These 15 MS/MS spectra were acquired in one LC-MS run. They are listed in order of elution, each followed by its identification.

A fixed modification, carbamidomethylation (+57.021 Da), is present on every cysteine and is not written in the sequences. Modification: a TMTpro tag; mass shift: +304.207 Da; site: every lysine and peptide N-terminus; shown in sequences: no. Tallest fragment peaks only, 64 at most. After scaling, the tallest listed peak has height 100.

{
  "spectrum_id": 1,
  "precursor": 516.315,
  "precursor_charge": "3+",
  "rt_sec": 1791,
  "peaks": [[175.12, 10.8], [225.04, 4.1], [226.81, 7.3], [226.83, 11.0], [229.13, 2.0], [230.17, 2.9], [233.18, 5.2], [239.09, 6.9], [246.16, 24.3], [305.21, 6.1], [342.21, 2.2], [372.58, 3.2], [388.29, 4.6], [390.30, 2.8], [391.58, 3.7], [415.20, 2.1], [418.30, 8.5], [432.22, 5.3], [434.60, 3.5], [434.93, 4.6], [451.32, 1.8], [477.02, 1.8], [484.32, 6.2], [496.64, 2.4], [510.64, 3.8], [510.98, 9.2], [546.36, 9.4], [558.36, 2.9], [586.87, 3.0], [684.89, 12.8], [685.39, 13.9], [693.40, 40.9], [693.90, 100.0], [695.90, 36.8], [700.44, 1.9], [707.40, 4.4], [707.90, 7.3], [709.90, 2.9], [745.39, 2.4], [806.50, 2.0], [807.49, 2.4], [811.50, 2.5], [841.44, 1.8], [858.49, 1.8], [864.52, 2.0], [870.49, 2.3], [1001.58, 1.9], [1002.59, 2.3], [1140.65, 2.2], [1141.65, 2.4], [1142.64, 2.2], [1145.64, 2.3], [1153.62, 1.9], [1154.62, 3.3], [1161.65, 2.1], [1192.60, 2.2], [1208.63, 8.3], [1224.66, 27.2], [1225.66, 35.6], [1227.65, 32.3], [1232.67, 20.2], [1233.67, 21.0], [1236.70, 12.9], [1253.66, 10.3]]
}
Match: LQHKGEAR (90%)
Interpreted peaks: {"175.12": "y1", "229.13": "y2-NH3", "246.16": "y2", "305.21": "tag ion", "342.21": "b3 2+", "390.30": "a1", "415.20": "y4-NH3", "418.30": "b1", "432.22": "y4", "510.64": "parent-NH3 3+", "546.36": "b2", "558.36": "b4 2+", "586.87": "b5 2+", "864.52": "y5", "1001.58": "y6"}

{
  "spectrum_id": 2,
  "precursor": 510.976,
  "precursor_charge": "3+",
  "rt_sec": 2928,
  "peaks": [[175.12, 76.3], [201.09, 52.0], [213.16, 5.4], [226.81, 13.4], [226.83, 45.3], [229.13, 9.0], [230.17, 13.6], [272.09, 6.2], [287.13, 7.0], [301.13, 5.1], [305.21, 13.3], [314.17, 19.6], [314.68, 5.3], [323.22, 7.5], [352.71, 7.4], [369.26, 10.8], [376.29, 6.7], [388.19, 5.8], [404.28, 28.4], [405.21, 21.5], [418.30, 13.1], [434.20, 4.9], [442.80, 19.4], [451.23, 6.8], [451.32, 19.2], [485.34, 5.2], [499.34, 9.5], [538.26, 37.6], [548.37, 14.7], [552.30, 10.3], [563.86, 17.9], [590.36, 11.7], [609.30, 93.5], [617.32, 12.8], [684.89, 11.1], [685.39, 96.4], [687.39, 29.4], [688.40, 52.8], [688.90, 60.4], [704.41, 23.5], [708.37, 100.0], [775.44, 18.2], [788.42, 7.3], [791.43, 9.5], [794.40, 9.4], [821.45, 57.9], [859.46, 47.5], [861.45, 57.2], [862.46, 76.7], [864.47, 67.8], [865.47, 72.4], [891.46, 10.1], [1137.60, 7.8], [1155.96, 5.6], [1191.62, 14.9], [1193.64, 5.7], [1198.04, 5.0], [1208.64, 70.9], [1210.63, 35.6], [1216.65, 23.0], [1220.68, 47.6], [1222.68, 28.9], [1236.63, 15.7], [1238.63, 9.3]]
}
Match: KFIETER (90%)
Interpreted peaks: {"175.12": "y1", "287.13": "y2-NH3", "305.21": "tag ion", "369.26": "b1 2+", "388.19": "y3-NH3", "405.21": "y3", "442.80": "b2 2+", "499.34": "b3 2+", "563.86": "b4 2+", "794.40": "y6"}

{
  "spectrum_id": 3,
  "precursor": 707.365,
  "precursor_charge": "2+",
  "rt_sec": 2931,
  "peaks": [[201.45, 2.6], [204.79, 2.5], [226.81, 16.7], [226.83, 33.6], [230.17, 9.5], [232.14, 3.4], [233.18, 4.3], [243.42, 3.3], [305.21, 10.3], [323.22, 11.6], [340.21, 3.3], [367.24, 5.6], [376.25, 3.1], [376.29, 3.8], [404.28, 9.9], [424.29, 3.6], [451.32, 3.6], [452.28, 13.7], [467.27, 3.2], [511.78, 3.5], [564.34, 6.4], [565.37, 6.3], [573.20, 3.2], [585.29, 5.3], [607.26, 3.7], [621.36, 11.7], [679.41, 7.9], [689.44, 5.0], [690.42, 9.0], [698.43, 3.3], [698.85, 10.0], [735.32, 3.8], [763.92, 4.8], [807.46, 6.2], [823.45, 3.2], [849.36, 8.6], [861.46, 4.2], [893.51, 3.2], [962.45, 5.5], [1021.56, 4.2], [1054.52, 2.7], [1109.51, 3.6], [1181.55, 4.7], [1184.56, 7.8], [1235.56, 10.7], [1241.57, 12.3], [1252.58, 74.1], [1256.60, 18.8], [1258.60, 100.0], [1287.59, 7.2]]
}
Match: FLNQCSQGR (90%)
Interpreted peaks: {"232.14": "y2", "305.21": "tag ion", "424.29": "a1", "452.28": "b1", "565.37": "b2", "607.26": "y5", "679.41": "b3", "698.85": "parent-NH3 2+", "735.32": "y6", "807.46": "b4", "849.36": "y7", "962.45": "y8", "1054.52": "b6"}

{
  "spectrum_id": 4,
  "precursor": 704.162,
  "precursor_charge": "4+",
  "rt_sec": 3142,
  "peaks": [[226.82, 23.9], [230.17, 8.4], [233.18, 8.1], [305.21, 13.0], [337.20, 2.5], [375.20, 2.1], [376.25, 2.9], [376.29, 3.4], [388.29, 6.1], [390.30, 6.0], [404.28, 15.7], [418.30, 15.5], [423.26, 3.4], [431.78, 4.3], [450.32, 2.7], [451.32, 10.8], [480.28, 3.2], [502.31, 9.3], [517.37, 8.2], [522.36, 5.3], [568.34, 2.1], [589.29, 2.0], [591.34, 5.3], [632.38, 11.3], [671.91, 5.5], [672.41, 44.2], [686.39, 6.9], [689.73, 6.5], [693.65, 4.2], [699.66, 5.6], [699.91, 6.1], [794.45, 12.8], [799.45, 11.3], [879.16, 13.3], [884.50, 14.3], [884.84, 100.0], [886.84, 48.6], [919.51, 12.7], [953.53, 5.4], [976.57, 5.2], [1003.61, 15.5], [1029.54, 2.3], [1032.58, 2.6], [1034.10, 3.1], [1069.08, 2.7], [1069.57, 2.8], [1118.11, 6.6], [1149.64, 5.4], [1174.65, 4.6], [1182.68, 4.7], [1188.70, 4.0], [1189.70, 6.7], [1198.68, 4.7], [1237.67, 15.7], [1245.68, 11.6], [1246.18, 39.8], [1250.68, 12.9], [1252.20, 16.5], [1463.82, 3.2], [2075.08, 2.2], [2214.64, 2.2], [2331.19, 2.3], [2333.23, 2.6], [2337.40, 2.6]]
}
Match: IVTEGDKSSVVNNPTGRK (90%)
Interpreted peaks: {"305.21": "tag ion", "390.30": "a1", "418.30": "b1", "423.26": "y5-NH3 2+", "431.78": "y5 2+", "451.32": "y1", "480.28": "y6-NH3 2+", "517.37": "b2", "632.38": "y12 3+", "689.73": "y14 3+", "699.66": "parent-H2O 4+", "699.91": "parent-NH3 4+", "799.45": "y17 3+", "919.51": "b6", "1034.10": "y14 2+", "1189.70": "y8", "1198.68": "y17 2+"}

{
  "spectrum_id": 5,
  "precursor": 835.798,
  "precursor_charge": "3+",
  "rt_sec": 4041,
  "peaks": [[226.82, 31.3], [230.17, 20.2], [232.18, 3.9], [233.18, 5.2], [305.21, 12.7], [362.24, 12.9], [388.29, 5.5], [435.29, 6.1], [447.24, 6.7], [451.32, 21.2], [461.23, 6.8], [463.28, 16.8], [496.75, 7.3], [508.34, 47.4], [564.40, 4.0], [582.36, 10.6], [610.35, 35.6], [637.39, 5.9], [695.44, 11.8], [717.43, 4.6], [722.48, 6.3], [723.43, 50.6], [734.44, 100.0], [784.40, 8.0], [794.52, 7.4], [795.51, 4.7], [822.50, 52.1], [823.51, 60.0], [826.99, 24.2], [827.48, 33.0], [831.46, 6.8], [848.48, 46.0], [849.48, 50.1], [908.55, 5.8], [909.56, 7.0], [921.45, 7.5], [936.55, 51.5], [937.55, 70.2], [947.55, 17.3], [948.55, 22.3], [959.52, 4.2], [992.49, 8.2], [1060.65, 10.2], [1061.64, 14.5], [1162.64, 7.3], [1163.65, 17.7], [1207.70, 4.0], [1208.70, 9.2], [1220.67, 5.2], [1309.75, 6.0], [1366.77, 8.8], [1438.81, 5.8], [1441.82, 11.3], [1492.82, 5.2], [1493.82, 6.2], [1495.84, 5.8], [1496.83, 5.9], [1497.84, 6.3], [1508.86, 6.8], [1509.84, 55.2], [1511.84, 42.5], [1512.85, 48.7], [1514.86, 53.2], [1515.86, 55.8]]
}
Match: TFCAHAPGAVEPLQSAIK (90%)
Interpreted peaks: {"305.21": "tag ion", "451.32": "y1", "461.23": "b5 2+", "496.75": "b6 2+", "564.40": "y2", "722.48": "y4", "784.40": "b4", "921.45": "b5", "992.49": "b6"}
Looks chimeric with: GTFLVNPEGK (2+, m/z 835.49): b2 463.28, y2 508.34, b3 610.35, y3 637.39, b4 723.43, y4 734.44, b5 822.50, y5 848.48, b6 936.55, y6 947.55, b8 1162.64, y8 1207.70

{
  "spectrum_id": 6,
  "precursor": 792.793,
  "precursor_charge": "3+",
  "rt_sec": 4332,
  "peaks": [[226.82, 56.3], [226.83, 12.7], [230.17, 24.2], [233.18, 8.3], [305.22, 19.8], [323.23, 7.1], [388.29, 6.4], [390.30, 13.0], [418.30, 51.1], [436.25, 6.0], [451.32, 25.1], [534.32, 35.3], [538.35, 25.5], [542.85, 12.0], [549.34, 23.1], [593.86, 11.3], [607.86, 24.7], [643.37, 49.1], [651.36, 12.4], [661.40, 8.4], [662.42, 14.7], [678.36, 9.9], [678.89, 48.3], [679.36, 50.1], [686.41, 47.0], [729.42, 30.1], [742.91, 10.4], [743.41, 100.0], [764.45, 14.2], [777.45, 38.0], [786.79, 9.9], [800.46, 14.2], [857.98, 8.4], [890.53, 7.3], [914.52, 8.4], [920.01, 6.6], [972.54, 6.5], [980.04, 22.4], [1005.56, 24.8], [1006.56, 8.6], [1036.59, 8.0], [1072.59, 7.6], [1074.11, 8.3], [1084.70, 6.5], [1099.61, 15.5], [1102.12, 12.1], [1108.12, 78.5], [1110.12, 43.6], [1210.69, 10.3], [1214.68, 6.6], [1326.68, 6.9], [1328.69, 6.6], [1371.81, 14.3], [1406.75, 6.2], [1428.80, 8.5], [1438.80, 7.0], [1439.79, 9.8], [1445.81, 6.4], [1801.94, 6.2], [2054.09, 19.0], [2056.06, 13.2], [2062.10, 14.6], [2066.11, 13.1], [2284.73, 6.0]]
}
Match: IMIDLDGTENKSK (99%)
Interpreted peaks: {"305.22": "tag ion", "390.30": "a1", "418.30": "b1", "451.32": "y1", "538.35": "y2", "542.85": "y4 2+", "549.34": "b2", "662.42": "b3", "686.41": "y7 2+", "777.45": "b4", "786.79": "parent-H2O 3+", "800.46": "y9 2+", "857.98": "y10 2+", "890.53": "b5", "914.52": "y11 2+", "920.01": "b11 2+", "980.04": "y12 2+", "1005.56": "b6", "1084.70": "y4", "1371.81": "y7"}

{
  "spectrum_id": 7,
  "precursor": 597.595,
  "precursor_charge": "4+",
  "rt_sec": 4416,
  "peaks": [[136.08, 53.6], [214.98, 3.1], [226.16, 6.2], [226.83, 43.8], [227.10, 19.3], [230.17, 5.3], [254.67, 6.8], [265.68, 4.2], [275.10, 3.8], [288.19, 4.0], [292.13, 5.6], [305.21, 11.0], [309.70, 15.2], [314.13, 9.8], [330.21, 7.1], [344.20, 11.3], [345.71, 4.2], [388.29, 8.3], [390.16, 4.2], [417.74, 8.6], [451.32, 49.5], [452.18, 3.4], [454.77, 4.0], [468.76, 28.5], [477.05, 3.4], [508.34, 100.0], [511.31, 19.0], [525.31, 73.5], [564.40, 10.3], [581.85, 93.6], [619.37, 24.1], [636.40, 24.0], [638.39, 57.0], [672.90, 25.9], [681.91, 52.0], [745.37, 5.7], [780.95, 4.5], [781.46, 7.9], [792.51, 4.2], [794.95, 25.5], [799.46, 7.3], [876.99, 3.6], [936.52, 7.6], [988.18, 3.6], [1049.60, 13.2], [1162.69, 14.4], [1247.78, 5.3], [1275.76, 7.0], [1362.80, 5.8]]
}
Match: RAEFQIIISPEYQGK (99%)
Interpreted peaks: {"136.08": "immonium Y", "226.16": "y1 2+", "227.10": "PE internal", "254.67": "y2 2+", "292.13": "YQ internal", "305.21": "tag ion", "314.13": "SPE internal", "390.16": "PEY internal", "451.32": "y1", "468.76": "b5 2+", "508.34": "y2", "525.31": "b6 2+", "581.85": "b7 2+", "619.37": "y3-NH3", "636.40": "y3", "638.39": "b8 2+", "672.90": "b9-H2O 2+", "681.91": "b9 2+", "794.95": "b11 2+", "799.46": "y4", "936.52": "b5", "1049.60": "b6", "1162.69": "b7", "1247.78": "a8", "1275.76": "b8", "1362.80": "b9"}

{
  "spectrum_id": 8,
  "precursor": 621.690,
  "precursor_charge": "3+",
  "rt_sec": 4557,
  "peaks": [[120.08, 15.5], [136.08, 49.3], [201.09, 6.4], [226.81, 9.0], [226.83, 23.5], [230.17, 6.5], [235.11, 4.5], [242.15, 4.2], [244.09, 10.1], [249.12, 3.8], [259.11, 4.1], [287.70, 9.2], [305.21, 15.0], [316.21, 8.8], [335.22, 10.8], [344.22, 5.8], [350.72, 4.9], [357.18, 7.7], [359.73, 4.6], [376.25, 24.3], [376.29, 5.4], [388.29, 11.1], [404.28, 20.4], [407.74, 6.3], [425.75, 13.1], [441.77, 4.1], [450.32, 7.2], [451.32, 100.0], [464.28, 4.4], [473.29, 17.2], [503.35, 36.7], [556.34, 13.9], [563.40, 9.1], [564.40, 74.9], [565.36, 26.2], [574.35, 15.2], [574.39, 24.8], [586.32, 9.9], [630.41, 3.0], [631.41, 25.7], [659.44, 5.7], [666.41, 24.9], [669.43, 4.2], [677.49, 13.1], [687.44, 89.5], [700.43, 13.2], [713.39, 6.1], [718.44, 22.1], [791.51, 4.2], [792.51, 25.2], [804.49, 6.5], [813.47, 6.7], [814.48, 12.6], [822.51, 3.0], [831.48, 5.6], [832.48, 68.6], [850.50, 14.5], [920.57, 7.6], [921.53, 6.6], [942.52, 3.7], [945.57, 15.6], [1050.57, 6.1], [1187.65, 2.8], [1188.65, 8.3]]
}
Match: APTLYAEFTNK (99%)
Interpreted peaks: {"120.08": "immonium F", "136.08": "immonium Y", "201.09": "AE internal", "235.11": "YA internal", "249.12": "FT internal", "305.21": "tag ion", "376.25": "b1", "451.32": "y1", "556.34": "b3-H2O", "565.36": "y2", "574.35": "b3", "659.44": "a4", "666.41": "y3", "669.43": "b4-H2O", "687.44": "b4", "813.47": "y4", "822.51": "a5", "832.48": "b5-H2O", "850.50": "b5", "921.53": "b6", "942.52": "y5", "1050.57": "b7"}

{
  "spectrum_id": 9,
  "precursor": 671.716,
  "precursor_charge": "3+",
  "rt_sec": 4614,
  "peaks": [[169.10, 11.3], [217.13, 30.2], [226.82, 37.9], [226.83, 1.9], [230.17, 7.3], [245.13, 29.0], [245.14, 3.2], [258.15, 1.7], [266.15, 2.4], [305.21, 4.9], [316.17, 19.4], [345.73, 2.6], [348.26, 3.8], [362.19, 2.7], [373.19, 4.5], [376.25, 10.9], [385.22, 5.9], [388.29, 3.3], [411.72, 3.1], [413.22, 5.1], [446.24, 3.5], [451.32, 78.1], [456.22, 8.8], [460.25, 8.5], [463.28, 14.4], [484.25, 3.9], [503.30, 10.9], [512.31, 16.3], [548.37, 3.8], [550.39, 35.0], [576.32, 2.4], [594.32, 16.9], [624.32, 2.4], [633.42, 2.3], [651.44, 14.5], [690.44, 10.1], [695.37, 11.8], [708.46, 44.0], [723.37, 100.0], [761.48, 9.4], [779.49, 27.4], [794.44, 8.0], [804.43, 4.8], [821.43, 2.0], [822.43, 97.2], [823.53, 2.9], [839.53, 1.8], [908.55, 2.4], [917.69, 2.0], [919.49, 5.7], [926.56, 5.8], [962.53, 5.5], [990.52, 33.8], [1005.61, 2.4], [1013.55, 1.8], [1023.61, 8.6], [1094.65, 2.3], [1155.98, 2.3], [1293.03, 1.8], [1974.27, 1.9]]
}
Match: ASMEVPAPFAGTVK (99%)
Interpreted peaks: {"169.10": "PA internal", "217.13": "PF-CO internal", "245.13": "PF internal", "258.15": "GTV internal", "266.15": "PAP internal", "305.21": "tag ion", "316.17": "APF internal", "345.73": "y4-H2O 2+", "348.26": "a1", "373.19": "PFAG internal", "376.25": "b1", "413.22": "PAPF internal", "451.32": "y1", "463.28": "b2", "484.25": "PAPFA internal", "503.30": "y7-H2O 2+", "512.31": "y7 2+", "550.39": "y2", "576.32": "b3-H2O", "594.32": "b3", "633.42": "y3-H2O", "651.44": "y3", "690.44": "y4-H2O", "695.37": "a4", "708.46": "y4", "723.37": "b4", "761.48": "y5-H2O", "779.49": "y5", "794.44": "a5", "804.43": "b5-H2O", "822.43": "b5", "908.55": "y6-H2O", "919.49": "b6", "926.56": "y6", "962.53": "a7", "990.52": "b7", "1005.61": "y7-H2O", "1023.61": "y7", "1094.65": "y8"}

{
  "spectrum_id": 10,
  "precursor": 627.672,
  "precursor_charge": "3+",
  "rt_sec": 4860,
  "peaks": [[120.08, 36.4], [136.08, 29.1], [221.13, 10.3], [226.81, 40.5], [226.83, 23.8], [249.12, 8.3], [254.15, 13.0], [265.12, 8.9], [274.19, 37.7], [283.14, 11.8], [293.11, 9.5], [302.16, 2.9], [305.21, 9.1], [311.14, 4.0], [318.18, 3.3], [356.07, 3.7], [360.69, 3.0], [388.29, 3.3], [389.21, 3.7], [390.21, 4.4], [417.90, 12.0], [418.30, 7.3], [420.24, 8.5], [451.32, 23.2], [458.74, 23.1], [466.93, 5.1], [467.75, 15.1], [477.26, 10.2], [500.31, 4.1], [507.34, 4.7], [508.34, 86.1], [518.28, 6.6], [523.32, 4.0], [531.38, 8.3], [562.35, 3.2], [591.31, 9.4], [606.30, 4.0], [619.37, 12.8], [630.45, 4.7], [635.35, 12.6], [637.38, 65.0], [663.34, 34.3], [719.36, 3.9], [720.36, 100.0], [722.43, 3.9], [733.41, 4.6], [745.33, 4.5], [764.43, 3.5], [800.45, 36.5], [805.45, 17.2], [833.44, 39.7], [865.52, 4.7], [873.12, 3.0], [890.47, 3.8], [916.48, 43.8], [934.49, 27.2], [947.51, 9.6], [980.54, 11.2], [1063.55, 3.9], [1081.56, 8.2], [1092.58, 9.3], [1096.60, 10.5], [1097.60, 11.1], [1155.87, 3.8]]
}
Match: DGWGITFYEGK (99%)
Interpreted peaks: {"120.08": "immonium F", "136.08": "immonium Y", "221.13": "TF-CO internal", "249.12": "TF internal", "265.12": "YE-CO internal", "283.14": "FY-CO internal", "293.11": "YE internal", "305.21": "tag ion", "311.14": "FY internal", "420.24": "b1", "451.32": "y1", "477.26": "b2", "508.34": "y2", "619.37": "y3-H2O", "635.35": "a3", "637.38": "y3", "663.34": "b3", "720.36": "b4", "800.45": "y4", "805.45": "a5", "833.44": "b5", "916.48": "b6-H2O", "934.49": "b6", "947.51": "y5", "1063.55": "b7-H2O", "1081.56": "b7"}

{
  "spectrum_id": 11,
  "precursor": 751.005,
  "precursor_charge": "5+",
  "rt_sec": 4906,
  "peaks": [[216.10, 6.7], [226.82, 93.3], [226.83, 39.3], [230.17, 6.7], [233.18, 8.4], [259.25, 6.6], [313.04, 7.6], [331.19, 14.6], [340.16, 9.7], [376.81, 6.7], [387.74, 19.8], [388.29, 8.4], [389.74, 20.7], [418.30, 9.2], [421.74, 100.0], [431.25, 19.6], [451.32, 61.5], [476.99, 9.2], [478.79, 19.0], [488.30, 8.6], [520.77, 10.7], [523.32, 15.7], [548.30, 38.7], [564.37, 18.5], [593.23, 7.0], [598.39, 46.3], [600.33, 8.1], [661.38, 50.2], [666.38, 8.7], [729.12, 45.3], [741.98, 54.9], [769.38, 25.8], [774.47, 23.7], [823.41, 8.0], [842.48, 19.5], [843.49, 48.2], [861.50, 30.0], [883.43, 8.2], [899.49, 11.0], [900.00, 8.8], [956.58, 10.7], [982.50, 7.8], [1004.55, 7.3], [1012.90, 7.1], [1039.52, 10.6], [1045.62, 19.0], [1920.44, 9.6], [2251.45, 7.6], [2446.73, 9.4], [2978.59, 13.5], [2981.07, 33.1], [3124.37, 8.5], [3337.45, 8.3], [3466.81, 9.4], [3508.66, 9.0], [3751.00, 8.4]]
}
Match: NELLSLAAQSPNQVTGVRPNGLEDTPM[+15.9949]FK (90%)
Interpreted peaks: {"216.10": "QS internal", "340.16": "PNQ internal", "389.74": "y4-CH4SO 2+", "421.74": "y4 2+", "451.32": "y1", "520.77": "y6-H2O 2+", "548.30": "b2", "598.39": "y2", "661.38": "b3", "774.47": "b4", "842.48": "y4", "843.49": "b5-H2O", "861.50": "b5", "956.58": "b6-H2O", "1045.62": "b7", "3751.00": "parent"}

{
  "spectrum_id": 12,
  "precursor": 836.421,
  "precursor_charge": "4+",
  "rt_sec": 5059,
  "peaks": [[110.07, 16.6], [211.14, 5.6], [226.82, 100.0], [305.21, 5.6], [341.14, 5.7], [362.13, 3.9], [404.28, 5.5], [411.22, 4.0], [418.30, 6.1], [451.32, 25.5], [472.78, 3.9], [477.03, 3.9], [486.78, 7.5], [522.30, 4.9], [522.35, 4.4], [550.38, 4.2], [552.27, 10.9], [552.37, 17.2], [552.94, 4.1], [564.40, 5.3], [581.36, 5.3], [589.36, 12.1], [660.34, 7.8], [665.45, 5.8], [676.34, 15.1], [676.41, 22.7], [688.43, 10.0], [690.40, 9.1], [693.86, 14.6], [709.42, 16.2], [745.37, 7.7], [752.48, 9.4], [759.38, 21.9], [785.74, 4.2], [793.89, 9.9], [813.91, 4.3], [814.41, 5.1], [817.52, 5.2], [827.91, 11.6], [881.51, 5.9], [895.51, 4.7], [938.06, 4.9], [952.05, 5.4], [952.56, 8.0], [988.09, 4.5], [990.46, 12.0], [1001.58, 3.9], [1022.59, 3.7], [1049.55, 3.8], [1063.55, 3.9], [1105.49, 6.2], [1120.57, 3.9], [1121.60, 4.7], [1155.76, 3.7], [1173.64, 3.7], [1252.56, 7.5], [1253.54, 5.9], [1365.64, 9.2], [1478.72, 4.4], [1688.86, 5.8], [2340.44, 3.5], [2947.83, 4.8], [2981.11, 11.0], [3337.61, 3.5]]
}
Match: VANVFHAGDGNMHPLILFDANEPGEFAR (99%)
Interpreted peaks: {"110.07": "immonium H", "305.21": "tag ion", "341.14": "NEP internal", "404.28": "b1", "486.78": "b6 2+", "522.30": "b7 2+", "552.27": "b13 3+", "589.36": "b3", "676.34": "y6", "688.43": "b4", "693.86": "b11 2+", "759.38": "b12 2+", "827.91": "b13 2+", "990.46": "y9", "1105.49": "y10", "1252.56": "y11", "1365.64": "y12", "1478.72": "y13", "1688.86": "y15"}

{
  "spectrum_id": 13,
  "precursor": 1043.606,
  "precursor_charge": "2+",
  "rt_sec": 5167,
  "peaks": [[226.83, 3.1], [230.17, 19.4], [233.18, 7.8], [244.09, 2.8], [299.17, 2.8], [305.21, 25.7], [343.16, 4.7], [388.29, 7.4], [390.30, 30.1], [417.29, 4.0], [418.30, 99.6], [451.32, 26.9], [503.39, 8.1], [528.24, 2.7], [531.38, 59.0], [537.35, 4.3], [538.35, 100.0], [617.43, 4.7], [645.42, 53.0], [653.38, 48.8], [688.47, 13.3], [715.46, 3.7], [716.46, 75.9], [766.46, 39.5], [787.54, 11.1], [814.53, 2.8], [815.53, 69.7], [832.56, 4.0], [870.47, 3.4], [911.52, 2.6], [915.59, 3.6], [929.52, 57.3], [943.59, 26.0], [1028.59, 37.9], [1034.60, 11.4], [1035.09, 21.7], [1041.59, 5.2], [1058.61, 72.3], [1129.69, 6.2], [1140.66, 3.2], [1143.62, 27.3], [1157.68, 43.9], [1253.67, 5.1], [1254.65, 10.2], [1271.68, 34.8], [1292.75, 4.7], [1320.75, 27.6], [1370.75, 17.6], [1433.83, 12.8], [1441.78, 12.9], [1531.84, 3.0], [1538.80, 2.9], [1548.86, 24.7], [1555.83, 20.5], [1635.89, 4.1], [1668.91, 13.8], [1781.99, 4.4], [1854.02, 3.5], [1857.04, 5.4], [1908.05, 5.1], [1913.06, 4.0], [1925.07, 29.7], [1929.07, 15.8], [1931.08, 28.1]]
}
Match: LINAVQDVYLDSK (99%)
Interpreted peaks: {"244.09": "QD internal", "299.17": "INA internal", "305.21": "tag ion", "343.16": "VQD internal", "390.30": "a1", "418.30": "b1", "451.32": "y1", "503.39": "a2", "531.38": "b2", "538.35": "y2", "617.43": "a3", "645.42": "b3", "653.38": "y3", "688.47": "a4", "716.46": "b4", "766.46": "y4", "787.54": "a5", "815.53": "b5", "911.52": "y5-H2O", "915.59": "a6", "929.52": "y5", "943.59": "b6", "1028.59": "y6", "1034.60": "parent-H2O 2+", "1035.09": "parent-NH3 2+", "1041.59": "b7-NH3", "1058.61": "b7", "1129.69": "a8", "1140.66": "b8-NH3", "1143.62": "y7", "1157.68": "b8", "1253.67": "y8-H2O", "1254.65": "y8-NH3", "1271.68": "y8", "1292.75": "a9", "1320.75": "b9", "1370.75": "y9", "1433.83": "b10", "1441.78": "y10", "1531.84": "b11-NH3", "1538.80": "y11-NH3", "1548.86": "b11", "1555.83": "y11", "1635.89": "b12", "1668.91": "y12"}

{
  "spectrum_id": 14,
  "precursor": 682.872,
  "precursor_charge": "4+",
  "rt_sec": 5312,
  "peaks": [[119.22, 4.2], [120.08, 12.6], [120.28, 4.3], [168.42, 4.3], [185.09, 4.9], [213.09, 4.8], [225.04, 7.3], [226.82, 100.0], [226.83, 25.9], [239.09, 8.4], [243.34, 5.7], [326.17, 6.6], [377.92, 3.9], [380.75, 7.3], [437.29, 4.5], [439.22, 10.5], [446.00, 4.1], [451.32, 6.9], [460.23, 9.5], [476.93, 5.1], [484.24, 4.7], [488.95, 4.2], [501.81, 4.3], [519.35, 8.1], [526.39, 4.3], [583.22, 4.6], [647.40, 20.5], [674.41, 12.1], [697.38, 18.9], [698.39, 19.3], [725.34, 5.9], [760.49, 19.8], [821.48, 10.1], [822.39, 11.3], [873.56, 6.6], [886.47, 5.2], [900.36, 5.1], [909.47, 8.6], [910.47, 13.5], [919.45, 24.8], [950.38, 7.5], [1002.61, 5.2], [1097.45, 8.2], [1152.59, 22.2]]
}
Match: TIQLLEGELPSPINPPSGCVFR (90%)
Interpreted peaks: {"120.08": "immonium F", "460.23": "y8 2+", "519.35": "b2", "647.40": "b3", "725.34": "y6", "760.49": "b4", "822.39": "y7", "873.56": "b5", "919.45": "y8", "1002.61": "b6"}

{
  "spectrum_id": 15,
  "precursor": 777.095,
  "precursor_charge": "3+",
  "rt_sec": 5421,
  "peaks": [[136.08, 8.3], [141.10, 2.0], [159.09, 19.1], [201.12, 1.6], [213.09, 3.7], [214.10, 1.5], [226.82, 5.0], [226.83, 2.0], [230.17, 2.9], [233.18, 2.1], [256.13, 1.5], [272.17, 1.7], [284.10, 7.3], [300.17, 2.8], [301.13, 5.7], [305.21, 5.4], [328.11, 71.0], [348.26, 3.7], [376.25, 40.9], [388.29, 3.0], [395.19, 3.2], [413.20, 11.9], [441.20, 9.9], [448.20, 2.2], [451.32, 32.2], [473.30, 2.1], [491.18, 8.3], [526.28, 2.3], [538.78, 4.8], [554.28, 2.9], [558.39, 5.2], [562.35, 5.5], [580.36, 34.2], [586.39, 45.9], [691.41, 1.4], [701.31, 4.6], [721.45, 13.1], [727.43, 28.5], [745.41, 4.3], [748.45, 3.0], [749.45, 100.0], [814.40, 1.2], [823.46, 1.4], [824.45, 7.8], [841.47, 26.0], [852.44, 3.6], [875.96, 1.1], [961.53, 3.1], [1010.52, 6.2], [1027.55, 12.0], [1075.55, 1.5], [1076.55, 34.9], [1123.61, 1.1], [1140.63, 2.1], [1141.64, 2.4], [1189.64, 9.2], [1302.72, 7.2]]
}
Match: APLYPDDILWNFEK (99%)
Interpreted peaks: {"136.08": "immonium Y", "159.09": "immonium W", "213.09": "PD internal", "272.17": "LW-CO internal", "300.17": "LW internal", "301.13": "WN internal", "305.21": "tag ion", "328.11": "PDD internal", "348.26": "a1", "376.25": "b1", "441.20": "PDDI internal", "448.20": "WNF internal", "451.32": "y1", "473.30": "b2", "491.18": "YPDD internal", "554.28": "PDDIL internal", "558.39": "a3", "562.35": "y2-H2O", "580.36": "y2", "586.39": "b3", "701.31": "PLYPDD internal", "721.45": "a4", "727.43": "y3", "749.45": "b4", "823.46": "y4-H2O", "824.45": "y4-NH3", "841.47": "y4", "961.53": "b6", "1010.52": "y5-NH3", "1027.55": "y5", "1076.55": "b7", "1123.61": "y6-NH3", "1140.63": "y6", "1141.64": "y6 isotope", "1189.64": "b8", "1302.72": "b9"}

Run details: Proteins were proteolysed with trypsin. Run on Orbitrap Fusion Lumos.